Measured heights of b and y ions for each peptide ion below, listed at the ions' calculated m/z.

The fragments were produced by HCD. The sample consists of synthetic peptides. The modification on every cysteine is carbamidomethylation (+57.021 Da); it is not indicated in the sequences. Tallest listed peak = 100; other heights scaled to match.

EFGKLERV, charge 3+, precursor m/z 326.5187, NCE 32
701.43, 10.0 <y6>
644.41, 3.0 <y5>
516.31, 100.0 <y4>
424.75, 2.0 <y7(2+)>
403.23, 36.0 <y3>
351.22, 18.0 <y6(2+)>
322.71, 6.0 <y5(2+)>
274.19, 13.0 <y2>
118.09, 2.0 <y1>

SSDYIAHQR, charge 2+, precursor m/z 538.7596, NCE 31
989.48, 2.0 <y8>
902.45, 25.0 <y7>
787.42, 26.0 <y6>
774.34, 2.0 <b7>
637.28, 2.0 <b6>
624.36, 57.0 <y5>
566.25, 3.0 <b5>
511.27, 100.0 <y4>
495.24, 16.0 <y8(2+)>
453.16, 19.0 <b4>
451.73, 14.0 <y7(2+)>
440.24, 30.0 <y3>
394.21, 15.0 <y6(2+)>
312.68, 6.0 <y5(2+)>
303.18, 15.0 <y2>
290.10, 42.0 <b3>
256.14, 3.0 <y4(2+)>
175.12, 9.0 <y1>
175.07, 11.0 <b2>

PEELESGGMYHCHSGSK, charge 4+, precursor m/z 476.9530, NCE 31
975.41, 11.0 <y8>
812.35, 21.0 <y7>
718.79, 7.0 <y13(2+)>
675.29, 33.0 <y6>
654.27, 73.0 <y12(2+)>
610.75, 81.0 <y11(2+)>
598.27, 21.0 <b5>
582.24, 49.0 <y10(2+)>
553.73, 21.0 <y9(2+)>
515.26, 15.0 <y5>
488.21, 40.0 <y8(2+)>
469.23, 76.0 <b4>
436.51, 9.0 <y12(3+)>
407.50, 13.0 <y11(3+)>
406.68, 34.0 <y7(2+)>
388.50, 13.0 <y10(3+)>
378.20, 20.0 <y4>
356.15, 100.0 <b3>
338.15, 6.0 <y6(2+)>
325.81, 7.0 <y8(3+)>
291.17, 12.0 <y3>
234.14, 9.0 <y2>
227.10, 42.0 <b2>
147.11, 39.0 <y1>

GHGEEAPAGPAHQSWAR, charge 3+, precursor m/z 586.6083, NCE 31
1248.62, 1.0 <y12>
1177.59, 23.0 <y11>
1080.53, 8.0 <y10>
1009.50, 16.0 <y9>
952.47, 18.0 <y8>
855.42, 14.0 <y7>
806.34, 18.0 <b9>
792.35, 2.0 <b16(2+)>
784.38, 29.0 <y6>
782.37, 49.0 <y15(2+)>
753.86, 5.0 <y14(2+)>
749.32, 8.0 <b8>
689.34, 9.0 <y13(2+)>
678.28, 1.0 <b7>
647.33, 40.0 <y5>
624.82, 25.0 <y12(2+)>
620.28, 2.0 <b13(2+)>
589.30, 91.0 <y11(2+)>
581.23, 26.0 <b6>
556.25, 4.0 <b12(2+)>
540.77, 8.0 <y10(2+)>
519.27, 26.0 <y4>
510.19, 8.0 <b5>
505.25, 38.0 <y9(2+)>
476.74, 26.0 <y8(2+)>
452.20, 3.0 <b10(2+)>
432.24, 5.0 <y3>
428.21, 3.0 <y7(2+)>
403.68, 3.0 <b9(2+)>
392.70, 31.0 <y6(2+)>
381.15, 10.0 <b4>
375.16, 5.0 <b8(2+)>
339.65, 6.0 <b7(2+)>
252.11, 15.0 <b3>
246.16, 4.0 <y2>
195.09, 100.0 <b2>
175.12, 21.0 <y1>

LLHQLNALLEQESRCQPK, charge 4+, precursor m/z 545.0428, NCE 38
1274.62, 5.0 <y10>
1161.53, 13.0 <y9>
1032.49, 32.0 <y8>
904.43, 25.0 <y7>
903.54, 4.0 <b8>
790.46, 45.0 <b7>
775.39, 26.0 <y6>
729.87, 7.0 <y12(2+)>
719.42, 21.0 <b6>
694.35, 17.0 <y11(2+)>
688.36, 7.0 <y5>
637.81, 100.0 <y10(2+)>
605.38, 24.0 <b5>
581.27, 61.0 <y9(2+)>
516.75, 33.0 <y8(2+)>
492.29, 36.0 <b4>
452.72, 9.0 <y7(2+)>
395.73, 6.0 <b7(2+)>
388.20, 10.0 <y6(2+)>
372.22, 1.0 <y3>
364.23, 33.0 <b3>
360.21, 9.0 <b6(2+)>
303.19, 1.0 <b5(2+)>
244.17, 90.0 <y2>
227.18, 17.0 <b2>
147.11, 24.0 <y1>

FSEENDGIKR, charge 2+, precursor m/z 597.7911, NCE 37
1047.51, 56.0 <y9>
960.47, 56.0 <y8>
831.43, 66.0 <y7>
702.39, 68.0 <y6>
588.35, 29.0 <y5>
524.26, 32.0 <y9(2+)>
493.19, 2.0 <b4>
480.74, 10.0 <y8(2+)>
473.32, 100.0 <y4>
416.30, 5.0 <y3>
416.22, 10.0 <y7(2+)>
364.15, 4.0 <b3>
351.70, 8.0 <y6(2+)>
303.21, 17.0 <y2>
294.68, 2.0 <y5(2+)>
235.11, 28.0 <b2>
175.12, 56.0 <y1>

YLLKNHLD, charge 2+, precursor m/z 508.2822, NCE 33
852.49, 20.0 <y7>
769.44, 52.0 <b6>
739.41, 100.0 <y6>
632.38, 6.0 <b5>
626.33, 47.0 <y5>
498.23, 32.0 <y4>
441.76, 5.0 <b7(2+)>
426.75, 26.0 <y7(2+)>
390.24, 5.0 <b3>
385.22, 21.0 <b6(2+)>
384.19, 27.0 <y3>
370.21, 20.0 <y6(2+)>
313.67, 2.0 <y5(2+)>
277.15, 68.0 <b2>
247.13, 15.0 <y2>

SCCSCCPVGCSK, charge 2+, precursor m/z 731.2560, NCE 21
1315.40, 8.0 <b11>
1228.37, 18.0 <b10>
1214.44, 90.0 <y10>
1068.34, 8.0 <b9>
1054.41, 52.0 <y9>
1011.32, 49.0 <b8>
967.38, 24.0 <y8>
815.19, 30.0 <b6>
807.35, 41.0 <y7>
687.74, 18.0 <y11(2+)>
655.16, 18.0 <b5>
647.32, 70.0 <y6>
607.72, 56.0 <y10(2+)>
495.13, 11.0 <b4>
451.20, 100.0 <y4>
408.10, 25.0 <b3>
394.18, 17.0 <y3>
248.07, 57.0 <b2>
234.14, 29.0 <y2>
147.11, 13.0 <y1>

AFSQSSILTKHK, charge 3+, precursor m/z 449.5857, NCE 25
913.55, 7.0 <y8>
826.51, 3.0 <y7>
739.48, 2.0 <y6>
638.36, 17.0 <y11(2+)>
626.40, 5.0 <y5>
564.82, 100.0 <y10(2+)>
521.31, 5.0 <y9(2+)>
513.31, 5.0 <y4>
457.28, 7.0 <y8(2+)>
284.17, 4.0 <y2>
219.11, 13.0 <b2>
147.11, 4.0 <y1>

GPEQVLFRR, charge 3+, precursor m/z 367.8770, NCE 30
690.44, 2.0 <y5>
591.37, 3.0 <y4>
522.80, 8.0 <y8(2+)>
478.29, 2.0 <y3>
474.27, 100.0 <y7(2+)>
409.75, 37.0 <y6(2+)>
345.72, 9.0 <y5(2+)>
296.19, 6.0 <y4(2+)>
175.12, 12.0 <y1>
155.08, 10.0 <b2>